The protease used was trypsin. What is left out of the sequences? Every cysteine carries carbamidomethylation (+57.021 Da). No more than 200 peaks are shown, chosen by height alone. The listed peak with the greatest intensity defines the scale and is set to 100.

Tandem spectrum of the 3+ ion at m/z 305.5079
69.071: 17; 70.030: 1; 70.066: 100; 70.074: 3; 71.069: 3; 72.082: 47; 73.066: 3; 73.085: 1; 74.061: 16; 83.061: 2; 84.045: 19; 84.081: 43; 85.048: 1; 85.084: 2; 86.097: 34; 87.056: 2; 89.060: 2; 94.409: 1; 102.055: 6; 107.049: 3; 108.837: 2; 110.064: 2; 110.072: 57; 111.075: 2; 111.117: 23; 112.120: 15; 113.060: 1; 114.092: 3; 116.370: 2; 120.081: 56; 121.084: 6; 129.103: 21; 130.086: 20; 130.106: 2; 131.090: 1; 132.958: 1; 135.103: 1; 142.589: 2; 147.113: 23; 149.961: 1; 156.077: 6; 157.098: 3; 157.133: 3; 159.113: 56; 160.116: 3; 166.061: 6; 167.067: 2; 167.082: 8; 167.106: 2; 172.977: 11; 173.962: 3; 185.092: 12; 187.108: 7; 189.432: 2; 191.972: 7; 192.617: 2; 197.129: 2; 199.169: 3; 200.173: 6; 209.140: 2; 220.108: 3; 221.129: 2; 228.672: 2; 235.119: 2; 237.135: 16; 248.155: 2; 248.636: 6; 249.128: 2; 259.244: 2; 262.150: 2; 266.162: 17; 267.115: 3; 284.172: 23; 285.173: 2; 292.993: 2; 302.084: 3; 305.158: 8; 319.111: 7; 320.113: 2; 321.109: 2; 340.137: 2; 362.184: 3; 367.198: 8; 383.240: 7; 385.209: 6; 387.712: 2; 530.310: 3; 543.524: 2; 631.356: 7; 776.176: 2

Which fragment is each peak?
  147.113 y1 +K
  74.061 y1^2+
  284.172 y2 +H
  142.589 y2^2+
  383.240 y3 +V
  530.310 y4 +F
  185.092 b2 +PS
  385.209 b4 +VT
  129.103 y1-H2O
  130.086 y1-NH3
  266.162 y2-H2O
  167.082 b2-H2O
  367.198 b4-H2O
  157.098 a2
  159.113 internal SV-CO
  187.108 internal SV
  209.140 internal VH-CO
  237.135 internal VH
  70.066 imm. P
  72.082 imm. V
  84.081 imm. K-NH3
  110.072 imm. H
  120.081 imm. F
  71.069 imm. P isotope
  73.085 imm. V isotope
  85.084 imm. K-NH3 isotope
  111.075 imm. H isotope
  121.084 imm. F isotope
  130.106 y1-H2O isotope
  131.090 y1-NH3 isotope
  160.116 internal SV-CO isotope
  285.173 y2 isotope

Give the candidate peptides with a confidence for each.
PSVTFVHK
Est. probability: 0.95
Could also be: none

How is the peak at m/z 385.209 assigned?
m/z 385.209 = b4; the first 4 residues (PSVT), charge 1+.